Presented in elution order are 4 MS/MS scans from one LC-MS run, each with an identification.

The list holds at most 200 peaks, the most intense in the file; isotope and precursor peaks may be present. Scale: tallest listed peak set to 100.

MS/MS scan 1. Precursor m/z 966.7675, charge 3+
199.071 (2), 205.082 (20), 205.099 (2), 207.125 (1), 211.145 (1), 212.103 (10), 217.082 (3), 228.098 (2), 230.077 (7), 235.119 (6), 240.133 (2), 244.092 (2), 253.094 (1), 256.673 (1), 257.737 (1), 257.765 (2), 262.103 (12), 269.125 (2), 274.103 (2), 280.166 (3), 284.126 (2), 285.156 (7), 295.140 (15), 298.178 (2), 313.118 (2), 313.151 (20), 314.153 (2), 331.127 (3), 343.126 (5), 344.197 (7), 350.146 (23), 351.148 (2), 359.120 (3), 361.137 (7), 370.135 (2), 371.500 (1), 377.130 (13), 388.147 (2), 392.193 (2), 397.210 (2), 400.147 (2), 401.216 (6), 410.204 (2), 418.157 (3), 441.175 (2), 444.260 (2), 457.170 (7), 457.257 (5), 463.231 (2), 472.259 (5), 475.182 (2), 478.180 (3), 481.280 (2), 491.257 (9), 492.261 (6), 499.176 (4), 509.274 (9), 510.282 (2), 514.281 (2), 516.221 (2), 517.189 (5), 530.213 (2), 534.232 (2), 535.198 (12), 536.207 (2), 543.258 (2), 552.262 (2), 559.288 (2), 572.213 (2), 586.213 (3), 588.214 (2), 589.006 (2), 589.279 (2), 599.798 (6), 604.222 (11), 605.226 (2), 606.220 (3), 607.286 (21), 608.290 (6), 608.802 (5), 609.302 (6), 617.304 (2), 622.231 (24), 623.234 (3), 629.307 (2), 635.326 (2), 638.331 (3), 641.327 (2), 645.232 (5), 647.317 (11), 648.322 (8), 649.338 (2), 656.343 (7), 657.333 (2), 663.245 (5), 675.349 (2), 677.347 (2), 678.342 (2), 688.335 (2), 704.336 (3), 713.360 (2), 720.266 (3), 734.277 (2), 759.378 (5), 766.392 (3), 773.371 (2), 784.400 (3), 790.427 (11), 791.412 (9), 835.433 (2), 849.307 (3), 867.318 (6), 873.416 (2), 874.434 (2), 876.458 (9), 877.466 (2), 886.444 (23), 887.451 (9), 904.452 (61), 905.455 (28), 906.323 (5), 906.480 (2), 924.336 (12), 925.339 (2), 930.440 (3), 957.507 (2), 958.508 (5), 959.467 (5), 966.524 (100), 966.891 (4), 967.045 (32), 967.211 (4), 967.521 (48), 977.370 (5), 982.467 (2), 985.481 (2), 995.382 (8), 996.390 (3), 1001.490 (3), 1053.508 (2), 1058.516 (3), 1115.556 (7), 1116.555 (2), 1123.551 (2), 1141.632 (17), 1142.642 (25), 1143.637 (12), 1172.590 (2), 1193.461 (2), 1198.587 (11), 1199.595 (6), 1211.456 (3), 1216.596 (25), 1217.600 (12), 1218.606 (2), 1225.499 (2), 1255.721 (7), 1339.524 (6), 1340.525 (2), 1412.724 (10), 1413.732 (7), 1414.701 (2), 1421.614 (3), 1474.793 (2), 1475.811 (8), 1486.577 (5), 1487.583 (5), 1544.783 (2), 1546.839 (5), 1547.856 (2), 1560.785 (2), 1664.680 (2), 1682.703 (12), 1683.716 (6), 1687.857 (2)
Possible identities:
- GSLPHDPSLPGGTPVFGASEAGGGMSGTDGGE	almost certain, 99%
Mass error: +1.1 ppm; Backbone bonds with an ion: 20 of 31; Observed mass: 2897.281 Da; Order taken from the database: G1-D6, S8-L9, G17-A18, S19-E20, G23-M25, G31-E32
Identified fragments:
mz,ion
199.071,internal SE-H2O
205.082,y2+
205.099,internal FG
207.125,internal PH-CO
211.145,internal LP
212.103,internal PGG
217.082,internal SE
230.077,internal DGG
235.119,internal PH
240.133,b3-H2O+
244.092,y3-H2O+
253.094,internal HD
262.103,y3+
274.103,internal GTD
280.166,internal SLP-H2O
295.140,b6-H2O++
298.178,internal SLP
313.151,internal PGGT
314.153,internal PGGT isotope
331.127,internal GTDG
344.197,internal PVF
350.146,internal PHD
351.148,internal PHD isotope
359.120,y4-H2O+
361.137,internal SGTD
377.130,y4+
401.216,internal PVFG
410.204,internal PGGTP
463.231,internal LPHD
472.259,internal PVFGA
478.180,y5+
509.274,internal PSLPGG
510.282,internal PSLPGG isotope
517.189,y6-H2O+
534.232,internal PHDPS
535.198,y6+
536.207,y6+ isotope
559.288,internal PVFGAS
589.279,b6-H2O+
599.798,b13-H2O++
604.222,y7-H2O+
605.226,y7-H2O+ isotope
607.286,b6+
608.290,b6+ isotope
608.802,b13++
609.302,b13++ isotope
622.231,y7+
623.234,y7+ isotope
647.317,internal PHDPSL
648.322,internal PHDPSL isotope
657.333,b14++
704.336,b7+
773.371,b8-H2O+
835.433,b18-H2O++
849.307,y10-H2O+
867.318,y10+
876.458,a9+
877.466,a9+ isotope
886.444,b9-H2O+
887.451,b9-H2O+ isotope
904.452,b9+
905.455,b9+ isotope
906.323,y11-H2O+
924.336,y11+
925.339,y11+ isotope
977.370,y12-H2O+
995.382,y12+
996.390,y12+ isotope
1001.490,b10+
1058.516,b11+
1115.556,b12+
1116.555,b12+ isotope
1193.461,y14-H2O+
1198.587,b13-H2O+
1199.595,b13-H2O+ isotope
1211.456,y14+
1216.596,b13+
1217.600,b13+ isotope
1218.606,b13+ 2nd isotope
1339.524,y16+
1340.525,y16+ isotope
1412.724,b15+
1413.732,b15+ isotope
1486.577,y17+
1487.583,y17+ isotope
1664.680,y19-H2O+
1682.703,y19+
1683.716,y19+ isotope
1687.857,b18+

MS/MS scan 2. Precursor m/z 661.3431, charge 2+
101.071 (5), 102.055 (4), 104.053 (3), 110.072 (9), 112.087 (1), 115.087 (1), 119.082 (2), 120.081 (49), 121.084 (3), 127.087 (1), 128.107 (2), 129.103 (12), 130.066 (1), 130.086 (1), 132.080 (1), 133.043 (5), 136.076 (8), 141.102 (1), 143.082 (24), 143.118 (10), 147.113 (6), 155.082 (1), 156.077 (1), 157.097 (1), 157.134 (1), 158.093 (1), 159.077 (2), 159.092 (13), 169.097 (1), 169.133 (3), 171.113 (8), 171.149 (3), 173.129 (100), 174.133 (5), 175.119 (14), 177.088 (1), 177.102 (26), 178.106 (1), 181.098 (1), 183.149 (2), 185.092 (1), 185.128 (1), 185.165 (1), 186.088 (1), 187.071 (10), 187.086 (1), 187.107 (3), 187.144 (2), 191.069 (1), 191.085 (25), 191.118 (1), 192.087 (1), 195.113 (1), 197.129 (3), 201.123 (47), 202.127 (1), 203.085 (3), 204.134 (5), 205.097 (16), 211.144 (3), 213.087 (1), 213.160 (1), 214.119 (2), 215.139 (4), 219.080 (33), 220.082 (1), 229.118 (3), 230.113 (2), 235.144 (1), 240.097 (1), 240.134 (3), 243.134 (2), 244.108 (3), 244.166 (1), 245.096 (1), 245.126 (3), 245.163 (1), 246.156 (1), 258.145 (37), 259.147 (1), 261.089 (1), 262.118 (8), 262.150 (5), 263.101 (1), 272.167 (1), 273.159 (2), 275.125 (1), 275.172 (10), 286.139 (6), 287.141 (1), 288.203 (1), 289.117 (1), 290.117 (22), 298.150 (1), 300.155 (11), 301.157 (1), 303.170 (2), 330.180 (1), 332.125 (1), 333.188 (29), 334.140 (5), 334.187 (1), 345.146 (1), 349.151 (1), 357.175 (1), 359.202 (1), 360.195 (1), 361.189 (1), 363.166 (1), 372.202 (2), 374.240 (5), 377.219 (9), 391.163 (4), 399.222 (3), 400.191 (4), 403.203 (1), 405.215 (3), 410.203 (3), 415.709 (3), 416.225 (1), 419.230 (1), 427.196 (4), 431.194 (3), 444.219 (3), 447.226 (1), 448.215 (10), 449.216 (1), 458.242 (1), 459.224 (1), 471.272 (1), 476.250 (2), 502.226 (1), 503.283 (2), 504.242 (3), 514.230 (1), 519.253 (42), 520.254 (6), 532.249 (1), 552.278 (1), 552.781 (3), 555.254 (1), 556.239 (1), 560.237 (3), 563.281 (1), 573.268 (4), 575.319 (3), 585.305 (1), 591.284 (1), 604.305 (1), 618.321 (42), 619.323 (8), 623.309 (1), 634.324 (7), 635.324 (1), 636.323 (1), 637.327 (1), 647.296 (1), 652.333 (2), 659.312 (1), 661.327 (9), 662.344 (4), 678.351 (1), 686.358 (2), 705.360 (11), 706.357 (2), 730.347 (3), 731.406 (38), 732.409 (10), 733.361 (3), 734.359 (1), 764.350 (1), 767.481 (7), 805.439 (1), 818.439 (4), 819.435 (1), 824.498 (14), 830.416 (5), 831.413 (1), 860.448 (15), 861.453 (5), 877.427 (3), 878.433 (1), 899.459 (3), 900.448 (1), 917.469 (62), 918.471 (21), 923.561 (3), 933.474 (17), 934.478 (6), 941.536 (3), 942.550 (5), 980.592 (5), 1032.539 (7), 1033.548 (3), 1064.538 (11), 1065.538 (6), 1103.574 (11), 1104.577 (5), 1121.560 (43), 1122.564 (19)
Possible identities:
- SLGFGELVADASR	almost certain, 99%
Mass error: +3.2 ppm; Backbone bonds with an ion: 11 of 12; Observed mass: 1320.672 Da; Order taken from the database: S1-L2
Identified fragments:
mz,ion
102.055,imm E
112.087,imm R-NH3
120.081,imm F
121.084,imm F isotope
143.118,internal LG-CO
158.093,y1-NH3+
159.077,internal AS
171.113,internal LG
173.129,a2+
174.133,a2+ isotope
175.119,y1+
177.102,internal GF-CO
178.106,internal GF-CO isotope
185.165,internal LV-CO
187.071,internal GE
201.123,b2+
202.127,b2+ isotope
205.097,internal GF
213.160,internal LV
215.139,internal EL-CO
240.134,b3-H2O+
243.134,internal EL
245.126,y2-NH3+
258.145,b3+
259.147,b3+ isotope
262.118,internal GFG
262.150,y2+
286.139,internal VAD
287.141,internal VAD isotope
300.155,internal GEL
301.157,internal GEL isotope
333.188,y3+
334.140,internal FGE
357.175,internal VADA
377.219,a4+
391.163,internal GFGE
399.222,internal GELV
405.215,b4+
447.226,internal FGEL
448.215,y4+
449.216,y4+ isotope
502.226,y5-NH3+
519.253,y5+
520.254,y5+ isotope
552.278,y11-H2O++
563.281,a6+
573.268,b6-H2O+
591.284,b6+
618.321,y6+
619.323,y6+ isotope
652.333,precursor-H2O++
731.406,y7+
732.409,y7+ isotope
860.448,y8+
861.453,y8+ isotope
899.459,y9-H2O+
900.448,y9-NH3+
917.469,y9+
918.471,y9+ isotope
1064.538,y10+
1065.538,y10+ isotope
1121.560,y11+
1122.564,y11+ isotope
Probable co-eluting peptide: SMAVDLAMEVAGK/2 at m/z 661.33, with y1+ 147.113, y2+ 204.134, b2+ 219.080, y3+ 275.172, b3+ 290.117, y4+ 374.240, y5+ 503.283, y6+ 634.324, y7+ 705.360, y8+ 818.439, y9+ 933.474, y10+ 1032.539, y11+ 1103.574

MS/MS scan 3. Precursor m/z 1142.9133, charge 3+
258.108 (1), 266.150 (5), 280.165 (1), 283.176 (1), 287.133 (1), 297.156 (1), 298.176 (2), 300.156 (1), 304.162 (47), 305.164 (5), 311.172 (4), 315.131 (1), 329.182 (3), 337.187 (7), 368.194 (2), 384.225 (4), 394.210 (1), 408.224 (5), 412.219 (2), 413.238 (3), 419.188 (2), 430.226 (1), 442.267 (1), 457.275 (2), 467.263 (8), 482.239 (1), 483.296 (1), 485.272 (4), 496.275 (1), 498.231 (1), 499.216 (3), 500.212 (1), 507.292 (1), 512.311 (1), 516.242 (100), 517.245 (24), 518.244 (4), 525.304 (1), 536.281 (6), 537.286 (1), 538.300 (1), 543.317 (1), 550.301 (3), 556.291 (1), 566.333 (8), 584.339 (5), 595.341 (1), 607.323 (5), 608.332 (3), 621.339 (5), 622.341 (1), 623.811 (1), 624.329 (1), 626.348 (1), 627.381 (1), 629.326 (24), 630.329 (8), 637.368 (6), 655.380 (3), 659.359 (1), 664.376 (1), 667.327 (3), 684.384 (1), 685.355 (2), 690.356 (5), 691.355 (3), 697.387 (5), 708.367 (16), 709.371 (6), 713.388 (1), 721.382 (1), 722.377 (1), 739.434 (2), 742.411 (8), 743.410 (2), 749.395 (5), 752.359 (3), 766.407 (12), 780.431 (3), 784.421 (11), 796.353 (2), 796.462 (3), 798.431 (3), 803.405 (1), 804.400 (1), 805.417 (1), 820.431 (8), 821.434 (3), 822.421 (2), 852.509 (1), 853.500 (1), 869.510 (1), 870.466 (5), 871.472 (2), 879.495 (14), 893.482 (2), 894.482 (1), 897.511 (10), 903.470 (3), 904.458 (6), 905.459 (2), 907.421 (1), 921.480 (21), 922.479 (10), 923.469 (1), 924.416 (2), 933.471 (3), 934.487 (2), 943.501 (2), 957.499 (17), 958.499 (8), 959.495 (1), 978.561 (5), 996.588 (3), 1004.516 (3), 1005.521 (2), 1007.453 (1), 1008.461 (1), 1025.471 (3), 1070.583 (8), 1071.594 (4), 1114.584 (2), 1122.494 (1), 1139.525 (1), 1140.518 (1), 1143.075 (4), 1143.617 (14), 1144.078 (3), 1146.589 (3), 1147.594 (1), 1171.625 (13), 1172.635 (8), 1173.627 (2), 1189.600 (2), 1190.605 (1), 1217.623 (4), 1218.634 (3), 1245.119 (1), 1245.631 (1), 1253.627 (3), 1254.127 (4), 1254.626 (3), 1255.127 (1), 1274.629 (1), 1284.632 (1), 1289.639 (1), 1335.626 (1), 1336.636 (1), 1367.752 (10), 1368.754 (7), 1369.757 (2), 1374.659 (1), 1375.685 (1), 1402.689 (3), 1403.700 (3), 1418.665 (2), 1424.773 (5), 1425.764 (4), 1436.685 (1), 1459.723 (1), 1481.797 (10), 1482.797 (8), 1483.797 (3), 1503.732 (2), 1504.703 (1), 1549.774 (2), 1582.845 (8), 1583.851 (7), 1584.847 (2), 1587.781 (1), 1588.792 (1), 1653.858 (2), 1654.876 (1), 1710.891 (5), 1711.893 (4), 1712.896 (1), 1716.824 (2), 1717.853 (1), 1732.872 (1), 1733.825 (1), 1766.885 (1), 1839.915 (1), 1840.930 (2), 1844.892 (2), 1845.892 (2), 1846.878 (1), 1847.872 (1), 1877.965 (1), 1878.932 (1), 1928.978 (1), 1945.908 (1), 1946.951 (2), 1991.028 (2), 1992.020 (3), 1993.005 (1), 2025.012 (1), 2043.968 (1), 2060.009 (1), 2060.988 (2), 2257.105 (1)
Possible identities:
- NVPPAAAQATPQAGQGQEGATGGPVTLSQIIPDER	almost certain, 99%
Mass error: +0.2 ppm; Backbone bonds with an ion: 27 of 34; Observed mass: 3425.718 Da; Order taken from the database: N1-P3, P11-Q12, G14-Q15, P24-V25, E34-R35
Identified fragments:
mz,ion
258.108,internal QE
266.150,internal PPA
280.165,internal PVT-H2O
283.176,a3+
287.133,y2-NH3+
297.156,internal PQA
298.176,internal PVT
304.162,y2+
305.164,y2+ isotope
311.172,b3+
315.131,internal GQE
329.182,internal LSQ
337.187,internal PPAA
408.224,b4+
419.188,y3+
430.226,internal TLSQ
442.267,internal LSQI
482.239,internal PQAGQ
498.231,y4-H2O+
499.216,y4-NH3+
516.242,y4+
517.245,y4+ isotope
518.244,y4+ 2nd isotope
536.281,internal PPAAAQ
537.286,internal PPAAAQ isotope
550.301,b6+
621.339,b7+
622.341,b7+ isotope
626.348,internal PVTLSQ
629.326,y5+
630.329,y5+ isotope
684.384,y12++
742.411,y6+
743.410,y6+ isotope
749.395,b8+
803.405,b9-NH3+
820.431,b9+
821.434,b9+ isotope
870.466,y7+
871.472,y7+ isotope
893.482,a10+
894.482,a10+ isotope
903.470,b10-H2O+
904.458,b10-NH3+
905.459,b10-NH3+ isotope
921.480,b10+
922.479,b10+ isotope
957.499,y8+
958.499,y8+ isotope
959.495,y8+ 2nd isotope
1070.583,y9+
1071.594,y9+ isotope
1146.589,b12+
1147.594,b12+ isotope
1171.625,y10+
1172.635,y10+ isotope
1217.623,b13+
1218.634,b13+ isotope
1245.119,y25-NH3++
1245.631,y25-NH3++ isotope
1253.627,y25++
1254.127,y25++ isotope
1254.626,y25++ 2nd isotope
1255.127,y25++ 3rd isotope
1367.752,y12+
1368.754,y12+ isotope
1369.757,y12+ 2nd isotope
1402.689,b15+
1403.700,b15+ isotope
1424.773,y13+
1425.764,y13+ isotope
1459.723,b16+
1481.797,y14+
1482.797,y14+ isotope
1483.797,y14+ 2nd isotope
1549.774,y32-H2O++
1582.845,y15+
1583.851,y15+ isotope
1584.847,y15+ 2nd isotope
1587.781,b17+
1588.792,b17+ isotope
1653.858,y16+
1710.891,y17+
1711.893,y17+ isotope
1712.896,y17+ 2nd isotope
1716.824,b18+
1844.892,b20+
1845.892,b20+ isotope
2025.012,y20+

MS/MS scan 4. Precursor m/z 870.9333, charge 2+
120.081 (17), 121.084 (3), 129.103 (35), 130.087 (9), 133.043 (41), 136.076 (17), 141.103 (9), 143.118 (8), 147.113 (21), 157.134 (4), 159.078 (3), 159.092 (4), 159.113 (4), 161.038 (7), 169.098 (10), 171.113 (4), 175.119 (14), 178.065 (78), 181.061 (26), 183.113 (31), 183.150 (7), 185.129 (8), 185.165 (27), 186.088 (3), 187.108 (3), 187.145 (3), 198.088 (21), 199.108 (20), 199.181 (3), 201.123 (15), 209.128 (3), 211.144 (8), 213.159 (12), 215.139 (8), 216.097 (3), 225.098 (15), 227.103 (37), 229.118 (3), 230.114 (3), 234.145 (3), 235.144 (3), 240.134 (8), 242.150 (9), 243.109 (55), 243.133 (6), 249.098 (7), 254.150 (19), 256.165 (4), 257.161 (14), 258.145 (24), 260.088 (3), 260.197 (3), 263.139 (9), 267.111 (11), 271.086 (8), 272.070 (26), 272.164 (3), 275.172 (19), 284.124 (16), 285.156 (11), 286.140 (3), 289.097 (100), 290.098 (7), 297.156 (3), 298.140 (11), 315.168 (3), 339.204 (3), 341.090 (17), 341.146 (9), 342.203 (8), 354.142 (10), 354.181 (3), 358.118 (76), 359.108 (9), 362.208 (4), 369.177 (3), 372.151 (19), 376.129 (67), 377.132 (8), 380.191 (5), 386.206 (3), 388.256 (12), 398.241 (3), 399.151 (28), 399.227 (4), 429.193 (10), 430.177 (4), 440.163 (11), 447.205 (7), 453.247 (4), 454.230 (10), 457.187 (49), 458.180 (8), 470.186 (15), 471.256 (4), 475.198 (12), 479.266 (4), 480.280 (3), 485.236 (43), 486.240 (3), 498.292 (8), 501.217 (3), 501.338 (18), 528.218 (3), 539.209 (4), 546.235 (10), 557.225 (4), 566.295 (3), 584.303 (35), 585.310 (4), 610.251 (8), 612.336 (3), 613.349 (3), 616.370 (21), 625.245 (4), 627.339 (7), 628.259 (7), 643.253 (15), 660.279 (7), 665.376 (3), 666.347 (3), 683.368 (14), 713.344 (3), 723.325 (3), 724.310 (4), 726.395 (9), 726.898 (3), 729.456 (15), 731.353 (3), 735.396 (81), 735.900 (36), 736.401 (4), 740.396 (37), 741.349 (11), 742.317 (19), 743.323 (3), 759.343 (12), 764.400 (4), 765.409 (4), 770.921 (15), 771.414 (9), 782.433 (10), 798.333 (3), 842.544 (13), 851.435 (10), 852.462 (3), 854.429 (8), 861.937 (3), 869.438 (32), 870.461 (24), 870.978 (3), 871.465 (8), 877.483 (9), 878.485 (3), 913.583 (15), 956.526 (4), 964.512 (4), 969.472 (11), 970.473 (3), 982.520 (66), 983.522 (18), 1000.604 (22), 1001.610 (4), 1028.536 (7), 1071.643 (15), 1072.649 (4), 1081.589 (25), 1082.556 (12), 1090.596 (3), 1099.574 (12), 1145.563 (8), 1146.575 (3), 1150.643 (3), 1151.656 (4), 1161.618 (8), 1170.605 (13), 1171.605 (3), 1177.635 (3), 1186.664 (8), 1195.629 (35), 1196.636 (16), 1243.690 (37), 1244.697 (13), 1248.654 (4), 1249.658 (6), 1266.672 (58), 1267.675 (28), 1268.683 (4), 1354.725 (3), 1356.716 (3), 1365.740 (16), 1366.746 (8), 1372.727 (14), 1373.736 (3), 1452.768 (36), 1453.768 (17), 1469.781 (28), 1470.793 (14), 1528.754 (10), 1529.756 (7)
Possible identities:
- C(+57.02)QSVANVIEGVVLEHS	almost certain, 99%
Mass error: +0.5 ppm; Backbone bonds with an ion: 12 of 15; Observed mass: 1739.852 Da; Order taken from the database: C1-Q2, I8-E9, H15-S16
Identified fragments:
mz,ion
133.043,a1+
143.118,internal VA-CO
159.113,internal SV-CO
169.098,internal SV-H2O
171.113,internal VA
185.165,internal VI-CO
186.088,internal AN
187.108,internal SV
198.088,internal QS-H2O
213.159,internal VI
215.139,internal IE-CO
216.097,internal QS
225.098,y2-H2O+
240.134,internal SVA-H2O
243.109,y2+
243.133,internal IE
249.098,internal EH-H2O
256.165,internal GVV
258.145,internal SVA
267.111,internal EH
271.086,b2-H2O+
272.070,b2-NH3+
285.156,internal VAN
286.140,internal EGV
289.097,b2+
290.098,b2+ isotope
297.156,internal QSV-H2O
315.168,internal QSV
342.203,internal VIE
354.142,y3-H2O+
358.118,b3-H2O+
372.151,y3+
376.129,b3+
377.132,b3+ isotope
380.191,internal LEH
386.206,internal QSVA
398.241,internal ANVI
399.227,internal VIEG
447.205,a4+
457.187,b4-H2O+
475.198,b4+
485.236,y4+
486.240,y4+ isotope
528.218,b5-H2O+
546.235,b5+
566.295,y5-H2O+
584.303,y5+
585.310,y5+ isotope
643.253,b6-NH3+
660.279,b6+
683.368,y6+
731.353,a7+
740.396,y7+
742.317,b7-NH3+
743.323,b7-NH3+ isotope
759.343,b7+
851.435,y8-H2O+
854.429,b8-H2O+
861.937,precursor-H2O++
964.512,y9-H2O+
982.520,y9+
983.522,y9+ isotope
1081.589,y10+
1177.635,y11-H2O+
1195.629,y11+
1196.636,y11+ isotope
1248.654,y12-H2O+
1249.658,y12-NH3+
1266.672,y12+
1267.675,y12+ isotope
1268.683,y12+ 2nd isotope
1365.740,y13+
1366.746,y13+ isotope
1452.768,y14+
1453.768,y14+ isotope
Probable co-eluting peptide: ISAPEGDASALLDLIQK/2 at m/z 870.97, with y1+ 147.113, b2+ 201.123, y2+ 275.172, y3+ 388.256, y4+ 501.338, y5+ 616.370, y9+ 1000.604, y10+ 1071.643, y11+ 1186.664, y12+ 1243.690, y13+ 1372.727, y14+ 1469.781

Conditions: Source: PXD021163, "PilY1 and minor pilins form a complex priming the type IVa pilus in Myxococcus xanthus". The biological source of the sample is Myxococcus xanthus DK 1622. Conditions of this sample: strain: DK1622 derivative. Enzyme: trypsin. Mass spectrometer used: Q Exactive.